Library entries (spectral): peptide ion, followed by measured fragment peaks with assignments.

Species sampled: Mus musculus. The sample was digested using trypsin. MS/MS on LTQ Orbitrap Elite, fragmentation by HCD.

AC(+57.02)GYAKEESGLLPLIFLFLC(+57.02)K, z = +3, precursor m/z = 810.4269
120.081	0.13 [imm F]
129.102	0.17 [y1-H2O]
130.086	0.04 [y1-NH3]
133.043	0.04 [imm C(cam)]
136.075	0.10 [imm Y]
147.113	0.09 [y1]
174.058	0.06
175.119	0.03
178.280	0.13
183.149	0.32 [LP-CO internal]
199.180	0.03 [LL-CO internal]
200.139	0.04 [AK internal]
201.124	0.03
204.080	0.03 [a2]
211.144	0.38 [LP internal]
215.048	0.05
215.139	0.03
223.156	0.04
227.176	0.03 [LL internal]
228.134	0.03
232.075	0.13 [b2]
233.165	0.06 [IF-CO internal]
261.160	0.06 [IF internal]
278.153	0.03
289.097	0.05 [b3]
303.101	0.15
307.144	0.19 [y2]
324.228	0.17 [LLP internal]
374.138	0.30
374.244	0.04 [LIF internal]
408.226	0.04 [FLF internal]
420.227	0.15 [y3]
424.161	0.04 [a4]
443.300	0.04
452.161	0.07 [b4]
471.296	0.12 [PLIF internal]
473.206	0.14
484.779	0.05
518.212	0.04 [b10-H2O(2+)]
521.309	0.05 [IFLF internal]
523.199	0.05 [b5]
527.218	0.06 [b10(2+)]
531.241	0.04
567.295	0.28 [y4]
569.763	0.18
575.838	0.40 [y9(2+)]
583.761	0.09 [b11(2+)]
584.382	0.08 [PLIFL internal]
626.312	0.06
632.385	0.03 [y10(2+)]
640.300	0.04 [b12(2+)]
644.327	0.10
651.294	0.07 [b6]
657.330	0.05
659.354	0.05
680.378	0.19 [y5]
688.827	0.08 [b13(2+)]
715.365	0.08
724.379	0.04
731.447	0.13 [PLIFLF internal]
744.386	0.05
745.372	0.05 [b14(2+)]
757.407	0.09
780.335	0.04 [b7]
802.417	0.04
820.402	0.04
822.381	0.03
827.446	0.42 [y6]
844.525	0.06
875.433	0.04
893.444	0.04
907.454	0.04
909.382	0.05 [b8]
933.497	0.04
934.492	0.06
935.455	0.06
940.531	0.44 [y7]
973.530	0.04
1047.522	0.09
1048.525	0.18
1053.426	0.25 [b10]
1053.624	0.09 [y8]
1056.517	0.03
1089.034	0.03
1089.539	0.08
1138.522	0.05 [a11]
1146.594	0.09
1147.598	0.15
1148.548	0.08
1149.499	0.03 [b11-NH3]
1150.666	1.00 [y9]
1155.579	0.03
1166.511	0.48 [b11]
1223.667	0.03
1246.663	0.04
1251.607	0.05 [a12]
1261.580	0.04 [b12-H2O]
1279.594	0.35 [b12]
1302.652	0.04
1343.689	0.04
Assignment confidence: 0.99

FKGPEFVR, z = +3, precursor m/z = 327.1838
120.081	1.00 [imm F]
127.087	0.05
129.102	0.49
130.086	0.35
133.086	0.04
136.076	0.53
141.102	0.04
147.044	0.06
147.113	0.42
155.081	0.05
155.118	0.09
158.092	0.08 [y1-NH3]
166.061	0.17
172.116	0.10
173.128	0.07
175.119	0.54 [y1]
183.113	0.06
183.149	0.06
186.124	0.04
199.181	0.04
201.628	0.17
211.108	0.04
214.119	0.08
216.124	0.12
217.137	0.33
219.149	0.07
223.155	0.05
225.129	0.05
227.103	0.07
228.134	0.09
234.124	0.07
239.126	0.04
242.186	0.04
245.132	0.06
249.098	0.05
251.150	0.44
252.109	0.08
255.145	0.23
255.181	0.04
256.167	0.04
257.161	0.05 [y2-NH3]
260.197	0.28
267.109	0.06
268.109	0.04
272.172	0.71
274.187	0.26 [y2]
276.169	0.05 [b2]
277.093	0.10
277.176	0.04
281.671	0.11
284.124	0.05 [GPE internal]
285.134	0.11
288.203	0.05
295.104	0.05
297.173	0.08
306.179	0.21
311.171	0.07
312.192	0.55
315.176	0.06
316.186	0.05
316.689	0.09
324.180	0.05 [y5(2+)]
333.192	0.07 [b3]
333.706	0.08
334.207	0.17
340.188	0.05
346.151	0.20
355.234	0.05
362.183	0.04
364.161	0.05
365.534	0.04
380.193	0.42
385.255	0.04
391.238	0.30
392.157	0.28
401.286	0.06
407.736	0.08 [y7-H2O(2+)]
416.738	0.04 [y7(2+)]
421.256	0.33 [y3]
428.262	0.08
444.225	0.06
452.262	0.04
468.293	0.14
472.287	0.14
476.261	0.04
477.247	0.17
479.266	0.04
482.272	0.36
494.272	0.06
513.323	0.04
529.345	0.14
530.348	0.16
532.288	0.19 [y4-H2O]
541.345	0.05
550.298	0.09 [y4]
553.345	0.05
571.356	0.05
611.350	0.31
647.351	0.04 [y5]
704.371	0.11 [y6]
Assignment confidence: 0.99